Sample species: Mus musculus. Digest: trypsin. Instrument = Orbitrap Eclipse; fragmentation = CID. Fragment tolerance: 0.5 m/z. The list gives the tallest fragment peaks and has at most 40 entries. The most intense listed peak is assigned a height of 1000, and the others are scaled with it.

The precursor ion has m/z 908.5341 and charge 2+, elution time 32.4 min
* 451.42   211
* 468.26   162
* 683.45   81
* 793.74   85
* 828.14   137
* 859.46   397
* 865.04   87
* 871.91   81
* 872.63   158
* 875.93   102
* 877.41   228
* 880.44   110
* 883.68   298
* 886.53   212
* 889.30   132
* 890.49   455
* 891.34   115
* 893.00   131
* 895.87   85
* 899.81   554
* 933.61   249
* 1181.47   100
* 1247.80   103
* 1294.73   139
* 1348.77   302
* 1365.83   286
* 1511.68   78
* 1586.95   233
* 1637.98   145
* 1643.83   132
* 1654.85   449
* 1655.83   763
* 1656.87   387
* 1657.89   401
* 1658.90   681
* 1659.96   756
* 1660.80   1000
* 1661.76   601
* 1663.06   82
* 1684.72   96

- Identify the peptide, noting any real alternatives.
  - (tmtpro)-YTGTRPSNLAK(tmtpro) | 99%

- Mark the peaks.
    899.81 p-H2O++
  1348.77 y10
  883.68 b5
  1365.83 b10
  933.61 y6
  451.42 y1
  468.26 b1
  1294.73 b9
  1247.80 y9
  1181.47 b8
  683.45 b10++

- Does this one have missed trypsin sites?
  No missed sites.

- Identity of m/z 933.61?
  Peak at m/z 933.61, assigned y6: the last 6 residues (PSNLAK), charge 1+.

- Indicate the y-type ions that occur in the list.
  y1, y6, y9 and y10.